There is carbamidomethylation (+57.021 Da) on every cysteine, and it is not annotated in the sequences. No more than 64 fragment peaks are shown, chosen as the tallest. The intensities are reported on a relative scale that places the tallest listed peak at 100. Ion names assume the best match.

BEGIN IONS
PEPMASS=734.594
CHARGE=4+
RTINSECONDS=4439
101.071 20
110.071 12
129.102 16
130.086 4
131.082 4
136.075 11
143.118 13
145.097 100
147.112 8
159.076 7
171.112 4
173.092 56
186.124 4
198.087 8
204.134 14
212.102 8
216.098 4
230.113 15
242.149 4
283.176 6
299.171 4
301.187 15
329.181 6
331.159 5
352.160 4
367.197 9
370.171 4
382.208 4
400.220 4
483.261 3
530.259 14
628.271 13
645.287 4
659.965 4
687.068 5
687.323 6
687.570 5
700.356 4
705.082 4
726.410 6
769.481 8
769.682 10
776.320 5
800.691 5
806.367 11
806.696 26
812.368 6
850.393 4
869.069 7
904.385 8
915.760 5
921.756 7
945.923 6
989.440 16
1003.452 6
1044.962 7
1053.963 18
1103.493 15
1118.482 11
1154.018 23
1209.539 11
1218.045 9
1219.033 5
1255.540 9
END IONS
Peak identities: 147.112: y1 +K; 204.134: y2 +G; 367.197: y3 +Y; 530.259: y4 +Y; 645.287: y5 +D; 776.320: y6 +M; 904.385: y7 +Q; 1003.452: y8 +V; 1118.482: y9 +D; 1255.540: y10 +H; 628.271: y10++; 945.923: y16++; 989.440: y17++ +S; 659.965: y17+++; 1053.963: y18++ +E; 1103.493: y19++ +V; 1154.018: y20++ +T; 769.682: y20+++; 1218.045: y21++ +Q; 812.368: y21+++; 869.069: y23+++ +GI; 921.756: y25+++ +GT; 173.092: b2 +TA; 230.113: b3 +G; 331.159: b4 +T; 129.102: y1-H2O; 130.086: y1-NH3; 186.124: y2-H2O; 1044.962: y18-H2O++; 1209.539: y21-NH3++; 212.102: b3-H2O; 370.171: b5-H2O; 145.097: a2; 131.082: int(GT-CO); 143.118: int(GI-CO); 159.076: int(GT); 171.112: int(GI); 198.087: int(GTG-H2O); 216.098: int(GTG); 242.149: int(IQ); 299.171: int(GIQ); 329.181: int(QTV); 352.160: int(VHD); 400.220: int(TGIQ); 101.071: imm Q; 110.071: imm H; 136.075: imm Y
Ranked matches:
#1 TAGTGIQTVESGHQDVVHDVQMDYYGK [very strong]
Monoisotopic mass: 2934.3454 Da; Bond coverage: 19 of 26; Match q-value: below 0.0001

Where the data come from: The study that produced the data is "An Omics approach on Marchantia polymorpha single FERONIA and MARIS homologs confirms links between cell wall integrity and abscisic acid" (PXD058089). Species sampled: Marchantia polymorpha. Sample details: run type: fraction series; material: thallus with rhizoids; pooled conditions: Tak-1, Tak-2, Mpfer-1, Mpmri-1; extract: strong cation exchange fractionation; fraction: SCX fraction 8. Enzyme: trypsin. Instrument: Q Exactive Plus; fragmentation: HCD.